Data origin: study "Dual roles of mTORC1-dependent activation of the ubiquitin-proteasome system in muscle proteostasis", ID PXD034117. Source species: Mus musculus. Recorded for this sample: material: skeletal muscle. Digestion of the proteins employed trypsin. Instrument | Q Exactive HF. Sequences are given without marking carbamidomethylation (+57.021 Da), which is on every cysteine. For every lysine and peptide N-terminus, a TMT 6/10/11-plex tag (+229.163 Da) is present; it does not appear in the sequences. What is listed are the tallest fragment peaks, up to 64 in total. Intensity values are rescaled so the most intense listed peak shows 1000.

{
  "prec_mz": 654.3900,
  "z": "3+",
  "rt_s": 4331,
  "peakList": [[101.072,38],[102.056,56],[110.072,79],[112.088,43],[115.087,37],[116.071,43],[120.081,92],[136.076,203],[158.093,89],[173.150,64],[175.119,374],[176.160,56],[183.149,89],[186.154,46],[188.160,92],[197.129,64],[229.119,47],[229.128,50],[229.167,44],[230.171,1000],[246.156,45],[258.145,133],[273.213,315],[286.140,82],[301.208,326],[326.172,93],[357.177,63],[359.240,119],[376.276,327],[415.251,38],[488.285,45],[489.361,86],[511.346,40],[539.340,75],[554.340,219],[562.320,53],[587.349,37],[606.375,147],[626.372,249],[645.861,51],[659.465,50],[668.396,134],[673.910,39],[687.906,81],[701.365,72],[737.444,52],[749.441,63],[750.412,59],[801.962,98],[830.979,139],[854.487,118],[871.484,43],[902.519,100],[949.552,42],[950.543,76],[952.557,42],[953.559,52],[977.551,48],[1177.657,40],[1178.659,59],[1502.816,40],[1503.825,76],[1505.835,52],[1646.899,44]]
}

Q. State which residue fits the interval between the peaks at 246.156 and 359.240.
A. The distance between the peaks is 113.084, which fits the residue mass of leucine or isoleucine (L/I), 113.084.

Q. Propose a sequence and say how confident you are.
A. APLDLDKYVEIAR
How sure: 99%

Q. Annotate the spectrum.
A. 102.06 [Imm-E]; 112.09 [Imm-R-NH3]; 136.08 [Imm-Y]; 158.09 [y1-NH3]; 175.12 [y1]; 229.12 [LD internal]; 229.13 [y2-NH3]; 230.17 [whole tag]; 246.16 [y2]; 273.21 [a1]; 301.21 [b1]; 326.17 [PLD internal]; 359.24 [y3]; 488.29 [y4]; 511.35 [b3]; 554.34 [y7++]; 587.35 [y5]; 606.38 [b7++]; 626.37 [b4]; 668.40 [y9++]; 687.91 [b8++]; 737.44 [b9++]; 749.44 [LDKY internal]; 750.41 [y6]; 801.96 [b10++]; 830.98 [y12++]; 854.49 [b6]